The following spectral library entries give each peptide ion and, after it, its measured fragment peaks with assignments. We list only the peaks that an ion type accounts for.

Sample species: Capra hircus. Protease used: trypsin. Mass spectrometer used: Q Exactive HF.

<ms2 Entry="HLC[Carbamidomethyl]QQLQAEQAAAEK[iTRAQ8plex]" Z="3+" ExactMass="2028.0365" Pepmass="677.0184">
<peak_mz>667.3016 101.0707 451.3130 651.3937 780.3920 908.4356 102.0554 110.0715 580.3553 722.4313 539.2396 334.1528 251.1505 390.6945 329.1468 979.4805 270.1233 311.1329 490.2387 562.3472 752.3885 325.6376 223.1552 417.1519</peak_mz>
<rel_int>1000 844 690 652 538 439 430 396 391 378 363 334 308 278 265 263 240 228 207 175 153 147 146 145</rel_int>
<assignment>"b5" "imm(Q)" "y1" "y3" "b6" "b7" "imm(E)" "imm(H)" "y2" "y4" "b4" "b5++" "b2" "b6++" "QAE internal" "b8" "b4++" "QAE-H2O internal" "b8++" "y2-H2O" "a6" "b5-NH3++" "a2" "C[Carbamidomethyl]QQ internal"</assignment>
</ms2>
Match probability: 99%

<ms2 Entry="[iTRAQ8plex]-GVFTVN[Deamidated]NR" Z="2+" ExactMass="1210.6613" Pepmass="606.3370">
<peak_mz>289.1620 272.1355 362.2304 175.1190 461.2982 404.1888 433.3041 608.3672 691.4062 158.0925 709.4160 923.5102 112.0872 751.3766 580.3707 231.1129 230.0773 604.3055 681.4229 386.1780 503.2600 249.1236</peak_mz>
<rel_int>1000 228 208 177 131 123 94 80 53 49 40 32 31 31 28 20 19 18 15 14 14 13</rel_int>
<assignment>"y2" "y2-NH3" "b1" "y1" "b2" "y3" "a2" "b3" "b4-H2O" "y1-NH3" "b4" "b6" "imm(R-NH3)" "y6" "a3" "FT-H2O internal" "N[Deamidated]N internal" "y5" "a4" "y3-H2O" "y4" "FT internal"</assignment>
</ms2>
Match probability: 99%

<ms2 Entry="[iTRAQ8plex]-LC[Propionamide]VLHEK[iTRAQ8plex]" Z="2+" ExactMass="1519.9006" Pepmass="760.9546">
<peak_mz>418.2917 110.0707 451.3173 804.4882 592.3402 691.4056 717.4131 580.3547 305.2081 663.4128 941.5560 1103.6171 913.5562</peak_mz>
<rel_int>1000 838 746 732 623 581 443 431 282 236 213 210 185</rel_int>
<assignment>"b1" "imm(H)" "y1" "b4" "b2" "b3" "y3" "y2" "tag ion" "a3" "b5" "y6" "a5"</assignment>
</ms2>
Match probability: 90%